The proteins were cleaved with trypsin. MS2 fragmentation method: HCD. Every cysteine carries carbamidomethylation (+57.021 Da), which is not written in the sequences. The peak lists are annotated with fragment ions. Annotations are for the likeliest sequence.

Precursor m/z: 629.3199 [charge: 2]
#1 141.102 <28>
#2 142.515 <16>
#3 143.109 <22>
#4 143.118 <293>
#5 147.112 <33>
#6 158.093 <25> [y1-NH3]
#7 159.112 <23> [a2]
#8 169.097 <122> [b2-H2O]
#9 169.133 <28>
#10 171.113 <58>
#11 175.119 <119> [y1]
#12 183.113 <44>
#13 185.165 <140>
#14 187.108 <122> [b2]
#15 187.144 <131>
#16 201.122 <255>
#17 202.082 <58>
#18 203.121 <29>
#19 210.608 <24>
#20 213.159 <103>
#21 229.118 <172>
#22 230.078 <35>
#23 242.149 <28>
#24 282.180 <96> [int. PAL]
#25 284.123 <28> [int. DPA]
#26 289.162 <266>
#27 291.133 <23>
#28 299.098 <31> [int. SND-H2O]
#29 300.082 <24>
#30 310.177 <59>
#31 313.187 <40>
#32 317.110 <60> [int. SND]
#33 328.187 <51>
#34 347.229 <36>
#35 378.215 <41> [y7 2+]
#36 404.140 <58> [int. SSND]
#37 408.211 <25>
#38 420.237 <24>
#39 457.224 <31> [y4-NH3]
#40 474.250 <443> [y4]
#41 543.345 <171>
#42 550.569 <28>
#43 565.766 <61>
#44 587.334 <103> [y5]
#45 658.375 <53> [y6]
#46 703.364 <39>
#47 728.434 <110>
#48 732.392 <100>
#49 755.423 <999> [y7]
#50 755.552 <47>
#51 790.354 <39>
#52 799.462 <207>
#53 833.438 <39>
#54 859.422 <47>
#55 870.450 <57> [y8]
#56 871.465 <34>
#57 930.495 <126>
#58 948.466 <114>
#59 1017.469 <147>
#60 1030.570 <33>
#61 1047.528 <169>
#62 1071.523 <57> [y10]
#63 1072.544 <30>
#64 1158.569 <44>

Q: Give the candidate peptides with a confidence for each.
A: VSSNDPALPAMR 90%

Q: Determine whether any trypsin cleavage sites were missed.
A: No site was missed.

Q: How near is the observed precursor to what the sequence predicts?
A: Computed m/z 629.3164, giving +5.5 ppm error.

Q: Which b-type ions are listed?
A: b2.

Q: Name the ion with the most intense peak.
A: m/z 755.423 is due to y7, that is, the last 7 residues (PALPAMR), charge 1+.